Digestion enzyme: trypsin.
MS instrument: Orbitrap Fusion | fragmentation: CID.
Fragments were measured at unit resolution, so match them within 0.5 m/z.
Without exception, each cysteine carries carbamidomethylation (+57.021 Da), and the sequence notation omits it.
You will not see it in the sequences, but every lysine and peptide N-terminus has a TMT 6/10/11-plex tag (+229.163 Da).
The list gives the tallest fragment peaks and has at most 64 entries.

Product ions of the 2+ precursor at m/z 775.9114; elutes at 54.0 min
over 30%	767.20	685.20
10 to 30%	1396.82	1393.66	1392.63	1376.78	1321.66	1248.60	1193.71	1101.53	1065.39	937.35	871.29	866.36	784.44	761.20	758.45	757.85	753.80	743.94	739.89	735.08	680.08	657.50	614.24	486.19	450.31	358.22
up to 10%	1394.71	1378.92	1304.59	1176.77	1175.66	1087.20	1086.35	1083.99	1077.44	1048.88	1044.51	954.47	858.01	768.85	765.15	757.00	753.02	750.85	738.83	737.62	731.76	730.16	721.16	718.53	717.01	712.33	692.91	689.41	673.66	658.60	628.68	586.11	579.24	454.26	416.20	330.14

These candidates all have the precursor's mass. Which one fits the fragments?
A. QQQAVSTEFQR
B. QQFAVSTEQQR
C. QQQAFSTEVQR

Option A.

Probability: 99%
What each peak is:
* 450.31 = y3
* 579.24 = y4
* 680.08 = y5
* 866.36 = y7
* 937.35 = y8
* 1065.39 = y9
* 1193.71 = y10
* 358.22 = b1
* 486.19 = b2
* 614.24 = b3
* 685.20 = b4
* 784.44 = b5
* 871.29 = b6
* 1101.53 = b8
* 1248.60 = b9
* 1376.78 = b10
* 954.47 = b7-H2O
* 330.14 = a1